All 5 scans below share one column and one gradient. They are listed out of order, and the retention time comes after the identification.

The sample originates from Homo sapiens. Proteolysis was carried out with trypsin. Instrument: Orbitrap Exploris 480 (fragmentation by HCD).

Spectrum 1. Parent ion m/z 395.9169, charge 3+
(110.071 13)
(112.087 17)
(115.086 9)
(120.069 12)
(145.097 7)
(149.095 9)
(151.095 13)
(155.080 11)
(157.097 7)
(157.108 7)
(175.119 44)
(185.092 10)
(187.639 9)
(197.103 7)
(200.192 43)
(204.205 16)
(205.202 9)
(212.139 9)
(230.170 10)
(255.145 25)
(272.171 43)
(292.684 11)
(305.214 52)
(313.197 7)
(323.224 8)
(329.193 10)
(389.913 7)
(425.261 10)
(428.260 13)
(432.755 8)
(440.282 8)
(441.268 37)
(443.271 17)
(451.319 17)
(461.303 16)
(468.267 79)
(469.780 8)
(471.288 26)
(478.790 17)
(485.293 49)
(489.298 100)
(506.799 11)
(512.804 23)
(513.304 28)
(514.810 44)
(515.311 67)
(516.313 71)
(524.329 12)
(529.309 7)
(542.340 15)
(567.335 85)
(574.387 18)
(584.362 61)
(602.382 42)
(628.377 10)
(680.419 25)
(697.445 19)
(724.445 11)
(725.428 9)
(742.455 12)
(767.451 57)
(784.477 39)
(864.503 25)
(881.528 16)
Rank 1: (tmtpro)-PSIVGRPR
How sure: 0.99
Fragment ions: 112.087 [R-NH3 immonium], 157.097 [int VG], 157.108 [y1-H2O], 175.119 [y1], 255.145 [y2-NH3], 272.171 [y2], 292.684 [y5²⁺], 305.214 [cleaved tag], 313.197 [int VGR], 389.913 [precursor-H2O³⁺], 461.303 [a2], 468.267 [y4-NH3], 471.288 [b2-H2O], 485.293 [y4], 489.298 [b2], 567.335 [y5-NH3], 574.387 [a3], 584.362 [y5], 602.382 [b3], 680.419 [y6-NH3], 697.445 [y6], 767.451 [y7-NH3], 784.477 [y7]
Retention time: 36.0 min

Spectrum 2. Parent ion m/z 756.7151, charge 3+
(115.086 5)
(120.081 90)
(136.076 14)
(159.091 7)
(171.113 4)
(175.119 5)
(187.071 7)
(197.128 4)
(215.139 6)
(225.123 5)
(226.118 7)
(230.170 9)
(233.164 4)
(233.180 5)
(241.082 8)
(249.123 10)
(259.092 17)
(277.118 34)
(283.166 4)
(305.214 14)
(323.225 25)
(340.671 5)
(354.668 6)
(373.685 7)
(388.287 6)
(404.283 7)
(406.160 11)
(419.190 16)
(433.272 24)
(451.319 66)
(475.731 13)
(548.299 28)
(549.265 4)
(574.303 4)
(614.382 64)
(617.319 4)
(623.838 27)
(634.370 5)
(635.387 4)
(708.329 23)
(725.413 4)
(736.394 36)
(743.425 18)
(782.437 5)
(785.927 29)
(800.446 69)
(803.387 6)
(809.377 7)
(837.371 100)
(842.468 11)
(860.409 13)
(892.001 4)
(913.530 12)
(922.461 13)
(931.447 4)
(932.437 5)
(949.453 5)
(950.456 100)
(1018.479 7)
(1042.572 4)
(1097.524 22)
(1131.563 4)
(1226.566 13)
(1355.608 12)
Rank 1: (tmtpro)-QN(deam)C(cam)ELFEQ(deam)LGEYK(tmtpro)
How sure: 0.99
Fragment ions: 120.081 [F immonium], 136.076 [Y immonium], 171.113 [int LG], 187.071 [int GE], 241.082 [int EQ(deam)-H2O], 249.123 [int FE-CO], 259.092 [int EQ(deam)], 277.118 [int FE], 305.214 [cleaved tag], 406.160 [int FEQ(deam)], 433.272 [b1], 451.319 [y1], 548.299 [b2], 614.382 [y2], 708.329 [b3], 725.413 [y3-H2O], 743.425 [y3], 782.437 [y4-H2O], 800.446 [y4], 809.377 [a4], 837.371 [b4], 913.530 [y5], 922.461 [a5], 932.437 [b5-H2O], 950.456 [b5], 1042.572 [y6], 1097.524 [b6], 1226.566 [b7], 1355.608 [b8]
Retention time: 96.1 min

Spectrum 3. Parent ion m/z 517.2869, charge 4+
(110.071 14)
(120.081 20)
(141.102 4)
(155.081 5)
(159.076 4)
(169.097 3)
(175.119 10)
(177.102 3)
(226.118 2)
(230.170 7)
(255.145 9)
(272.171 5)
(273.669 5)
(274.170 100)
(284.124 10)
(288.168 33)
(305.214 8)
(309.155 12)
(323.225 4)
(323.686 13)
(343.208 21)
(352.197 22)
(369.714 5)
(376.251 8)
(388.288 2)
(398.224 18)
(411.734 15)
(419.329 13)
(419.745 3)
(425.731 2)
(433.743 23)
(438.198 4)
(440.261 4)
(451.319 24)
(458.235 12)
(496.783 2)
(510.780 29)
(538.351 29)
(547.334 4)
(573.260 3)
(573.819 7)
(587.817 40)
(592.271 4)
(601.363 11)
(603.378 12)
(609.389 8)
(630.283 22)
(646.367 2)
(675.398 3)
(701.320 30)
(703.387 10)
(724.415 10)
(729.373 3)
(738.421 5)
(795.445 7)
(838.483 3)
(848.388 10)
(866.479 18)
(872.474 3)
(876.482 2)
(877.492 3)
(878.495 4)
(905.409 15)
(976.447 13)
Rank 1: (tmtpro)-APQHGAPGPGPADASK(tmtpro)
How sure: 0.99
Fragment ions: 110.071 [H immonium], 226.118 [int GAP], 284.124 [int PAD], 305.214 [cleaved tag], 309.155 [int PGPG], 369.714 [b4²⁺], 376.251 [b1], 398.224 [b5²⁺], 433.743 [b6²⁺], 438.198 [int PGPAD], 451.319 [y1], 510.780 [b8²⁺], 538.351 [y2], 587.817 [b10²⁺], 601.363 [b3], 609.389 [y3], 724.415 [y4], 729.373 [b13²⁺], 738.421 [b4], 795.445 [b5], 838.483 [a6], 866.479 [b6]
Retention time: 38.1 min

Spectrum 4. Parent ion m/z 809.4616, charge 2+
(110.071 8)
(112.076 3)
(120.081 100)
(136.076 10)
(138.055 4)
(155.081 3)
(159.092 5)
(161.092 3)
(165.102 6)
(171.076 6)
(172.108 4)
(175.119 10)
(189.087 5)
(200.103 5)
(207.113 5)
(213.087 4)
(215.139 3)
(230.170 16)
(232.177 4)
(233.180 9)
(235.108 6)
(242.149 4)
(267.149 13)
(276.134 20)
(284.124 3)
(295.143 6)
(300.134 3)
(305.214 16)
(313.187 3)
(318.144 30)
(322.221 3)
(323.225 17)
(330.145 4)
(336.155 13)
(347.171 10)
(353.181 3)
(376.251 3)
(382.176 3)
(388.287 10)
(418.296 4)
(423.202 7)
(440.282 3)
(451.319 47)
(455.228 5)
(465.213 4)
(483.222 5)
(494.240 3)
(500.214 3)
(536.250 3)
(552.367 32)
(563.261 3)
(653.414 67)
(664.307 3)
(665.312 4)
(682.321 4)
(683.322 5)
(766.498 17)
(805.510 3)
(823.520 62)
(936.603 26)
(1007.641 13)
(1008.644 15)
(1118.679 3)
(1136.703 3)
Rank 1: TSFFQALGITTK(tmtpro)
How sure: 0.99
Fragment ions: 120.081 [F immonium], 161.092 [a2], 171.076 [b2-H2O], 172.108 [int QA-CO], 189.087 [b2], 200.103 [int QA], 207.113 [int SF-CO], 215.139 [int IT], 235.108 [int SF], 242.149 [int ALG], 267.149 [int FF-CO], 276.134 [int FQ], 295.143 [int FF], 305.214 [cleaved tag], 313.187 [int QAL], 318.144 [b3-H2O], 336.155 [b3], 347.171 [int FQA], 382.176 [int SFF], 423.202 [int FFQ], 451.319 [y1], 455.228 [a4], 465.213 [b4-H2O], 483.222 [b4], 494.240 [int FFQA], 552.367 [y2], 653.414 [y3], 664.307 [b6-H2O], 682.321 [b6], 766.498 [y4], 805.510 [y5-H2O], 823.520 [y5], 936.603 [y6], 1007.641 [y7], 1008.644 [y7 13C], 1118.679 [y8-NH3]
Retention time: 96.3 min

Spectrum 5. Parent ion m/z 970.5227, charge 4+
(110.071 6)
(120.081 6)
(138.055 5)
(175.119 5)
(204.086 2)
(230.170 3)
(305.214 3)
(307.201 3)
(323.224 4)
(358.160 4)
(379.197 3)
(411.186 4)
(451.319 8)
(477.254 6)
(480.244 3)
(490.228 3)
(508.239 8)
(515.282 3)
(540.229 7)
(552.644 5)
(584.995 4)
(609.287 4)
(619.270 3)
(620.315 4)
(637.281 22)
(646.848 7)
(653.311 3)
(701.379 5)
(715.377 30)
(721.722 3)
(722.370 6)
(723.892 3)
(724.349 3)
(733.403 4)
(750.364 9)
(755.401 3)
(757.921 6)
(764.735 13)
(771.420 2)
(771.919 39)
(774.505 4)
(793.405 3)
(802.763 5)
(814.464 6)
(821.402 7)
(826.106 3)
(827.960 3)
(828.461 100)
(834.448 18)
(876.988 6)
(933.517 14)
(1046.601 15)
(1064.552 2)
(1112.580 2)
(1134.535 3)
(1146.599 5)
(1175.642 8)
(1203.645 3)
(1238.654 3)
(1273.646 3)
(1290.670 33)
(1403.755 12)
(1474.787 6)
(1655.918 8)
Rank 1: (tmtpro)-SGNTFRPEVHLLPPPSEELALN(deam)ELVTLTC(cam)LAR
How sure: 0.99
Fragment ions: 110.071 [H immonium], 120.081 [F immonium], 175.119 [y1], 305.214 [cleaved tag], 358.160 [int LN(deam)E], 379.197 [int PPPS], 411.186 [int PPSE], 477.254 [b10³⁺], 508.239 [int PPPSE], 540.229 [int PPSEE], 552.644 [b12³⁺], 584.995 [b13³⁺], 620.315 [y5], 637.281 [int PPPSEE], 646.848 [b9²⁺], 653.311 [int PPSEEL], 715.377 [b10²⁺], 721.722 [b17³⁺], 733.403 [y6], 764.735 [b18³⁺], 771.919 [b11²⁺], 826.106 [b20³⁺], 828.461 [b12²⁺], 834.448 [y7], 876.988 [b13²⁺], 933.517 [y8], 1046.601 [y9], 1112.580 [y20²⁺], 1146.599 [b18²⁺], 1175.642 [y10], 1238.654 [b20²⁺], 1273.646 [y11-NH3], 1290.670 [y11], 1403.755 [y12], 1474.787 [y13], 1655.918 [b12]
Retention time: 101.4 min